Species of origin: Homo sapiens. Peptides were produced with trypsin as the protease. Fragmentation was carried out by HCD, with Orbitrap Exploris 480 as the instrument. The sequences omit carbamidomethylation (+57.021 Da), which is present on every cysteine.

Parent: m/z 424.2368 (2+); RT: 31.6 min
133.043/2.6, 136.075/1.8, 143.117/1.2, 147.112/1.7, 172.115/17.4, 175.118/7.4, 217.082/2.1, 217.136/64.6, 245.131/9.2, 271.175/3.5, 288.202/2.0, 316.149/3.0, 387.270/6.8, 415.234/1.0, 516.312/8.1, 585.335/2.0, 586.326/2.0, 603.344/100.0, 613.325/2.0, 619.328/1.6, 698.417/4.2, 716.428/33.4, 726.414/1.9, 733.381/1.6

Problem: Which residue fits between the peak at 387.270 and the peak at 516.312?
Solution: The peaks are 129.042 apart, matching glutamate (E) with residue mass 129.043.

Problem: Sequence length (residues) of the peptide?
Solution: Peptide length = 7 residues.

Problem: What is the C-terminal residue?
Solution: R, that is, arginine.

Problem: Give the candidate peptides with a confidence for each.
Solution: MLSEVLR (prob. 99%)

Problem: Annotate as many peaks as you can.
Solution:
175.118,y1
288.202,y2
387.270,y3
516.312,y4
603.344,y5
716.428,y6
245.131,b2
271.175,y2-NH3
585.335,y5-H2O
698.417,y6-H2O
217.136,a2
415.234,p-H2O^2
217.082,internal SE
316.149,internal SEV

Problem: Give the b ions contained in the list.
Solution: b2.

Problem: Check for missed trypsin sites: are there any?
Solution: None.